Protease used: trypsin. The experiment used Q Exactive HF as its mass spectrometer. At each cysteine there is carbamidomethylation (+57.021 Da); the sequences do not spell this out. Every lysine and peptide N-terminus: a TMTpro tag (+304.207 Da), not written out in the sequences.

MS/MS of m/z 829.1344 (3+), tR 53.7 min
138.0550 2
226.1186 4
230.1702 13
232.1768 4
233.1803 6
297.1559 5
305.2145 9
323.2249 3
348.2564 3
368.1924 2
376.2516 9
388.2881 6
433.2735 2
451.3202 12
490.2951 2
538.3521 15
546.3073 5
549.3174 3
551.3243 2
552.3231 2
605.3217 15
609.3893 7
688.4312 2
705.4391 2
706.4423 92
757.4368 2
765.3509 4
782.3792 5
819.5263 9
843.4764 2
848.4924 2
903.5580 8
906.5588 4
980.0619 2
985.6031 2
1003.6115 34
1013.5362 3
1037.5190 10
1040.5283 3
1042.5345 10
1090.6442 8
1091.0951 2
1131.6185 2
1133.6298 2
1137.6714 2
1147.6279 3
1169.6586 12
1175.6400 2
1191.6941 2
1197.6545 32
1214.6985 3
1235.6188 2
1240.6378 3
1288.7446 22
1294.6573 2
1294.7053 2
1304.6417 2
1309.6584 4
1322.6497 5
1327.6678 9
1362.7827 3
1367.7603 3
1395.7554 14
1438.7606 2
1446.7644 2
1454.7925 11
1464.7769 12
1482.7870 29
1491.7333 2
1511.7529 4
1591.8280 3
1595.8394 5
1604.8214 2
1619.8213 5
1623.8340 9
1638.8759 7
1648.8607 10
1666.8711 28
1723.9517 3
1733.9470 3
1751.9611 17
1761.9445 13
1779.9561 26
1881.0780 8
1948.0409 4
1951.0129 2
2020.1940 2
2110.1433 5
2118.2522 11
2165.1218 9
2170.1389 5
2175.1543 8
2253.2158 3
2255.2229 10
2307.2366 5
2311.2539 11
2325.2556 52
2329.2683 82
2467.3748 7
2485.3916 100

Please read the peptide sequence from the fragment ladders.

The 3+ precursor ion, m/z 829.1344, has neutral mass 2484.381 Da.

y series read C-terminus first; origin at water plus a proton (19.018):
y1 451.3202: +432.3024 = K(+304.21)
y2 538.3521: +87.0319 = S
y3 609.3893: +71.0372 = A
y4 706.4423: +97.0530 = P
y5 819.5263: +113.0840 = L/I
y6 906.5588: +87.0325 = S
y7 1003.6115: +97.0527 = P
y8 1090.6442: +87.0327 = S
y9 1191.6941: +101.0499 = T
y10 1288.7446: +97.0505 = P
y12 1881.0780: +592.3334 = a mass that would fit C(+57.02) + K(+304.21)
y 2110.1433: +229.0653 = a mass that would fit D + N
Delta mass, final y ion to intact peptide (MH+): 375.25 = A with the terminal +304.21

b ions in order from the N-terminus, measured from a proton (1.007):
b1 376.2516: +375.2443 = A with the terminal +304.21
b2 433.2735: +57.0219 = G
b3 490.2951: +57.0216 = G
b4 605.3217: +115.0266 = D
b5 765.3509: +160.0292 = C(+57.02)
b6 1197.6545: +432.3036 = K(+304.21)
b7 1294.7053: +97.0508 = P
b8 1395.7554: +101.0501 = T
b9 1482.7870: +87.0316 = S
b11 1666.8711: +184.0841 = a mass that would fit P + S
b12 1779.9561: +113.0850 = L/I
b14 1948.0409: +168.0848 = a mass that would fit A + P
Step from the final b ion to the whole peptide (MH+ - H2O): 519.34 = a mass that would fit K(+304.21) + S

Matched to AGGDCKPTSPSLPASK, 2484.383 Da calc. Telling L from I takes more than these masses.

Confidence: high, 99%
Fragment matches: {"305.2145": "intact tag", "348.2564": "a1", "376.2516": "b1", "433.2735": "b2", "451.3202": "y1", "490.2951": "b3", "538.3521": "y2", "605.3217": "b4", "609.3893": "y3", "688.4312": "y4-H2O", "706.4423": "y4", "765.3509": "b5", "819.5263": "y5", "906.5588": "y6", "985.6031": "y7-H2O", "1003.6115": "y7", "1090.6442": "y8", "1169.6586": "a6", "1191.6941": "y9", "1197.6545": "b6", "1288.7446": "y10", "1294.7053": "b7", "1367.7603": "a8", "1395.7554": "b8", "1454.7925": "a9", "1464.7769": "b9-H2O", "1482.7870": "b9", "1638.8759": "a11", "1648.8607": "b11-H2O", "1666.8711": "b11", "1751.9611": "a12", "1761.9445": "b12-H2O", "1779.9561": "b12", "1881.0780": "y12", "1948.0409": "b14", "2110.1433": "y15", "2485.3916": "precursor"}